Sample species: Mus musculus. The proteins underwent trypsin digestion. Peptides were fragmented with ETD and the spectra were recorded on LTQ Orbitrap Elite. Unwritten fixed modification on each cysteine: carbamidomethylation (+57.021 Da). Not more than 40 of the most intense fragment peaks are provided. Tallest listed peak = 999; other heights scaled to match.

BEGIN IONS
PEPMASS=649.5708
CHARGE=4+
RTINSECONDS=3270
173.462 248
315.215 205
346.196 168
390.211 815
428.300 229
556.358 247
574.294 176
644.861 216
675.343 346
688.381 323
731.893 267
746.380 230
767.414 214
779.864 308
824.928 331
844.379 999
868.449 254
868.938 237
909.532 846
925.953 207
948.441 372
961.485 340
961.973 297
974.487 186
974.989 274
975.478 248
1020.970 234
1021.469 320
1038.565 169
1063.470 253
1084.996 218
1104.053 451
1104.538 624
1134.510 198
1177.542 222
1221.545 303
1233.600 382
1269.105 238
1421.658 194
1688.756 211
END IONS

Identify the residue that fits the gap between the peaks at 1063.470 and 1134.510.
For a gap of 71.040, the match is alanine (A), with residue mass 71.037.

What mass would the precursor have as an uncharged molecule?
2594.254 Da, calculated as (m/z − 1.00728) × 4.

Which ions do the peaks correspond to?
315.215 z3, 390.211 c3, 428.300 z4, 556.358 z5, 574.294 c5, 644.861 z11++, 675.343 c6, 688.381 z12++, 731.893 z13++, 746.380 c7, 767.414 z14++, 779.864 c15++, 824.928 z15++, 844.379 c16++, 868.449 z16++, 909.532 z8, 925.953 z17++, 948.441 c9, 961.485 z18++, 1020.970 c19++, 1021.469 c19++ iso1, 1038.565 z9, 1063.470 c10, 1084.996 c20++, 1104.053 z21++, 1134.510 c11, 1221.545 c12, 1233.600 c23++, 1421.658 c14

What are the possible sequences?
RSESPTADSDASSLHEQPQQIAIK
Match confidence: 99%

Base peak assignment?
m/z 844.379 is c16++: the first 16 residues (RSESPTADSDASSLHE), charge 2+.

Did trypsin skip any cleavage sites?
The count is 1, after R1.

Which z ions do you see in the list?
z3, z4, z5, z8, z9, z11, z12, z13, z14, z15, z16, z17, z18 and z21.